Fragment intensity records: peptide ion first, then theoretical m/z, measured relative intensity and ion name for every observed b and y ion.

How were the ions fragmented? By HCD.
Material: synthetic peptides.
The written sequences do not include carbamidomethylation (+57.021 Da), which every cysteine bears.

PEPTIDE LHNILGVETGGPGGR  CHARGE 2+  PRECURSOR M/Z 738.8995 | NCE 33
peak(251.150, 100)[b2] peak(1226.649, 87)[y13]
peak(886.438, 85)[y10] peak(999.522, 77)[y11]
peak(365.193, 67)[b3] peak(1112.606, 31)[y12]
peak(478.277, 30)[b4] peak(682.357, 17)[y14++]
peak(730.348, 16)[y8] peak(601.305, 16)[y7]
peak(829.416, 13)[y9] peak(591.361, 11)[b5]
peak(175.119, 10)[y1] peak(443.236, 5)[y5]
peak(500.258, 5)[y6] peak(500.265, 5)[y11++]
peak(648.383, 4)[b6] peak(386.215, 4)[y4]
peak(747.451, 3)[b7]

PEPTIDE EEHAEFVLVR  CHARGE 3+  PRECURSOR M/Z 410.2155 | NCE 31
peak(387.271, 100)[y3] peak(175.119, 32)[y1]
peak(274.187, 30)[y2] peak(486.340, 18)[y4]
peak(743.299, 17)[b6] peak(596.231, 17)[b5]
peak(396.151, 7)[b3] peak(467.188, 6)[b4]
peak(194.139, 6)[y3++] peak(633.408, 3)[y5]
peak(842.368, 2)[b7] peak(243.674, 2)[y4++]
peak(762.451, 1)[y6] peak(833.488, 1)[y7]
peak(372.153, 1)[b6++] peak(298.619, 1)[b5++]
peak(485.777, 1)[y8++] peak(381.729, 1)[y6++]
peak(259.092, 1)[b2] peak(550.298, 1)[y9++]

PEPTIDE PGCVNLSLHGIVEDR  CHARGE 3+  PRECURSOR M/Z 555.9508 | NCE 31
peak(688.362, 100)[y6] peak(413.214, 70)[y7++]
peak(784.896, 59)[y14++] peak(518.256, 55)[b10++]
peak(518.257, 55)[y4] peak(825.421, 54)[y7]
peak(175.119, 45)[y1] peak(155.081, 41)[b2]
peak(290.146, 38)[y2] peak(676.370, 31)[y12++]
peak(315.112, 30)[b3] peak(1025.537, 29)[y9]
peak(626.836, 21)[y11++] peak(528.224, 20)[b5]
peak(756.385, 20)[y13++] peak(631.341, 16)[y5]
peak(938.505, 16)[y8] peak(641.308, 15)[b6]
peak(1252.664, 12)[y11] peak(513.272, 12)[y9++]
peak(489.745, 11)[b9++] peak(728.340, 11)[b7]
peak(414.181, 11)[b4] peak(419.188, 11)[y3]
peak(841.424, 10)[b8] peak(569.814, 9)[y10++]
peak(574.798, 7)[b11++] peak(1138.621, 5)[y10]
peak(469.756, 4)[y8++] peak(688.853, 3)[b13++]
peak(1351.733, 2)[y12] peak(1035.504, 2)[b10]
peak(316.174, 1)[y5++] peak(746.367, 1)[b14++]
peak(624.332, 1)[b12++] peak(1148.588, 1)[b11]
peak(978.483, 1)[b9] peak(259.632, 1)[y4++]

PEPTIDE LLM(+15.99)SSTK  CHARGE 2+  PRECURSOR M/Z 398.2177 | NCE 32
peak(569.260, 100)[y5] peak(682.344, 53)[y6]
peak(227.175, 24)[b2] peak(422.225, 22)[y4]
peak(147.113, 19)[y1] peak(341.676, 18)[y6++]
peak(248.160, 9)[y2] peak(335.193, 9)[y3]
peak(374.211, 6)[b3] peak(285.134, 6)[y5++]
peak(649.323, 2)[b6] peak(548.275, 1)[b5]
peak(461.243, 1)[b4]

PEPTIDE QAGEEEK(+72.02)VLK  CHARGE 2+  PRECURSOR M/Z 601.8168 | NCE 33
peak(1003.531, 100)[y8] peak(147.113, 80)[y1]
peak(817.467, 78)[y6] peak(260.197, 66)[y2]
peak(688.424, 47)[y5] peak(559.381, 39)[y4]
peak(359.265, 36)[y3] peak(1074.568, 33)[y9]
peak(200.103, 23)[b2] peak(946.509, 10)[y7]
peak(644.252, 4)[b6]

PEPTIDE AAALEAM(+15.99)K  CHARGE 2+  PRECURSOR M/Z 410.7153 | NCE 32
peak(143.081, 100)[b2] peak(678.349, 76)[y6]
peak(494.228, 55)[y4] peak(607.312, 49)[y5]
peak(214.119, 40)[b3] peak(365.185, 28)[y3]
peak(294.148, 17)[y2] peak(749.386, 13)[y7]
peak(147.113, 10)[y1] peak(304.160, 10)[y5++]
peak(339.678, 5)[y6++] peak(375.197, 3)[y7++]
peak(327.203, 2)[b4] peak(456.245, 2)[b5]
peak(674.318, 1)[b7] peak(527.282, 1)[b6]
peak(247.618, 1)[y4++]

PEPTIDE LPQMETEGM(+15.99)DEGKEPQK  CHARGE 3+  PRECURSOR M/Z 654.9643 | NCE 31
peak(147.113, 100)[y1] peak(372.224, 76)[y3]
peak(686.383, 39)[y6] peak(682.804, 34)[y12++]
peak(930.453, 33)[y8] peak(812.845, 30)[y14++]
peak(408.217, 27)[y7++] peak(815.426, 22)[y7]
peak(925.401, 22)[y16++] peak(211.144, 22)[b2]
peak(501.267, 21)[y4] peak(339.203, 20)[b3]
peak(1134.510, 20)[y10] peak(632.280, 18)[y11++]
peak(343.695, 16)[y6++] peak(275.171, 14)[y2]
peak(886.398, 14)[b8] peak(876.874, 14)[y15++]
peak(470.243, 13)[b4] peak(747.325, 10)[y13++]
peak(829.376, 7)[b7] peak(629.362, 6)[y5]
peak(599.286, 6)[b5] peak(567.758, 4)[y10++]
peak(1277.502, 2)[b11] peak(844.861, 2)[b15++]
peak(1148.460, 1)[b10] peak(1591.661, 1)[b14]
peak(465.730, 1)[y8++]

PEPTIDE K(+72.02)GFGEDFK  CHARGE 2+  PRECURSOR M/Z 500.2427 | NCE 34
peak(147.113, 100)[y1] peak(294.181, 75)[y2]
peak(799.362, 65)[y7] peak(258.145, 64)[b2]
peak(400.185, 29)[y7++] peak(405.213, 27)[b3]
peak(595.272, 24)[y5] peak(742.341, 20)[y6]
peak(409.208, 11)[y3] peak(298.140, 9)[y5++]
peak(706.304, 8)[b6]

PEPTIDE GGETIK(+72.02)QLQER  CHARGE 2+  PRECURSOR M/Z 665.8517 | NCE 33
peak(175.119, 100)[y1] peak(786.399, 43)[b7]
peak(244.093, 42)[b3] peak(545.304, 40)[y4]
peak(873.479, 38)[y6] peak(673.363, 34)[y5]
peak(304.162, 28)[y2] peak(345.140, 21)[b4]
peak(432.220, 21)[y3] peak(115.050, 20)[b2]
peak(658.341, 12)[b6] peak(458.225, 9)[b5]

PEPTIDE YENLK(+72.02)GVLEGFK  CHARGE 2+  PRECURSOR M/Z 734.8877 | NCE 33
peak(749.419, 100)[y7] peak(949.535, 70)[y8]
peak(293.113, 61)[b2] peak(407.156, 54)[b3]
peak(593.329, 36)[y5] peak(351.203, 35)[y3]
peak(1176.662, 27)[y10] peak(480.245, 23)[y4]
peak(147.113, 20)[y1] peak(1062.619, 18)[y9]
peak(294.181, 12)[y2] peak(692.398, 9)[y6]
peak(520.240, 6)[b4]

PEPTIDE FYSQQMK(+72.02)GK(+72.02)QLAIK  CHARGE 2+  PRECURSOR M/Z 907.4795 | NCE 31
peak(147.113, 100)[y1] peak(829.514, 96)[y7]
peak(1160.671, 81)[y9] peak(311.139, 75)[b2]
peak(331.234, 61)[y3] peak(398.171, 61)[b3]
peak(260.197, 60)[y2] peak(572.377, 45)[y5]
peak(1029.630, 36)[y8] peak(444.318, 32)[y4]
peak(772.493, 29)[y6] peak(1288.729, 24)[y10]
peak(526.230, 24)[b4] peak(654.288, 16)[b5]
peak(1503.820, 9)[y12] peak(1242.582, 9)[b9]
peak(644.868, 7)[y10++] peak(834.427, 4)[b13++]
peak(685.824, 4)[b10++] peak(515.319, 3)[y8++]
peak(1416.788, 2)[y11]